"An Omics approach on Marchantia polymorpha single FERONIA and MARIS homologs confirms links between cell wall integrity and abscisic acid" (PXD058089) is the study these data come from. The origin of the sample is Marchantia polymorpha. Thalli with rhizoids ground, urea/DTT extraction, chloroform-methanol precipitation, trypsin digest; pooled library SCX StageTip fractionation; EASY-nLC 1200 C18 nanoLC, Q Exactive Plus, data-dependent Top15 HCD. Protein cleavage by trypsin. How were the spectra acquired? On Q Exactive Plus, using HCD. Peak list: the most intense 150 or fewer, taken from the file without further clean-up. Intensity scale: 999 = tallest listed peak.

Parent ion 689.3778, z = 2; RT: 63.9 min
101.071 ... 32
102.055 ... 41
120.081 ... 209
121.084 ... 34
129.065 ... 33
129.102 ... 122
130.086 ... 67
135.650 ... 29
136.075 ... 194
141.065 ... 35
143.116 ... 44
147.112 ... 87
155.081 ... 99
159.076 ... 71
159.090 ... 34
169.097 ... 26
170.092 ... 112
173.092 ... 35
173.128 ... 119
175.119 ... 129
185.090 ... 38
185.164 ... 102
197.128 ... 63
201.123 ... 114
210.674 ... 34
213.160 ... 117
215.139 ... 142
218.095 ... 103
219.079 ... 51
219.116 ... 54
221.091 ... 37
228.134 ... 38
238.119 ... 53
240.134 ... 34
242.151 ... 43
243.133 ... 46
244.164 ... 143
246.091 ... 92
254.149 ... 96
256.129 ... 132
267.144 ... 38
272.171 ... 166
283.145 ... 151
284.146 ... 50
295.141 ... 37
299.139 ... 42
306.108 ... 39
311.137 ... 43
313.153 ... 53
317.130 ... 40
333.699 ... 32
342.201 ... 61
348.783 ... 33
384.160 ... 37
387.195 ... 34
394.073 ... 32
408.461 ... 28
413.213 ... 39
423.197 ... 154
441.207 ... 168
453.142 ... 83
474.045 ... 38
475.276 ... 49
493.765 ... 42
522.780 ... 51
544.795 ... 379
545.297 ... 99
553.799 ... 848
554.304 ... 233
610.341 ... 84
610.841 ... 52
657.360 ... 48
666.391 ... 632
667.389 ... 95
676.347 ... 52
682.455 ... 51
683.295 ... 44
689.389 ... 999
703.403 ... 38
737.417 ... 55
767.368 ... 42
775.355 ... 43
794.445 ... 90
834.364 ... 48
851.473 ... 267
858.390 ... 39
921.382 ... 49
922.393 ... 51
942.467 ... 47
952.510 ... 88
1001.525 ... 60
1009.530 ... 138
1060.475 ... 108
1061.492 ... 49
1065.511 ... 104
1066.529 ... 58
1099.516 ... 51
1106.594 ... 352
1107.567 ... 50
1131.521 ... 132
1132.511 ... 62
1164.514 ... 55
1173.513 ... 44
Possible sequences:
  ASLPGTGGAPPSIPR [99%]
PTMs: none
Elemental formula: C60H100N18O19
Calculated monoisotopic mass: 1376.7412 Da
Share of listed intensity explained: 47%
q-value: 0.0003
Protein: Eukaryotic translation initiation factor 4 gamma 2 (AXG93_2145s1300, A0A176VZX5)
Location: 161-175
Taxon: Marchantia polymorpha
Residues whose order the peaks leave open: A1-S2, P10-I13
Marked peaks:
y1 +R	175.119
y2 +P	272.171
y6	666.391
y7 +A	737.417
y8 +G	794.445
y9 +G	851.473
y10 +T	952.510
y11 +G	1009.530
y12²⁺ +P	553.799
y13²⁺ +L	610.341
b2 +AS	159.076
b13	1106.594
y12-H2O²⁺	544.795
b2-H2O	141.065
b3-H2O	254.149
a3	244.164
GA-CO internal	101.071
GA internal	129.065
PG internal	155.081
AP internal	169.097
SL-CO internal	173.128
PS internal	185.090
SL internal	201.123
PGT-H2O internal	238.119
PGT internal	256.129
PGTGGA internal	441.207
y12-H2O²⁺ 13C	545.297
y12²⁺ 13C	554.304
y13²⁺ 13C	610.841
y6 13C	667.389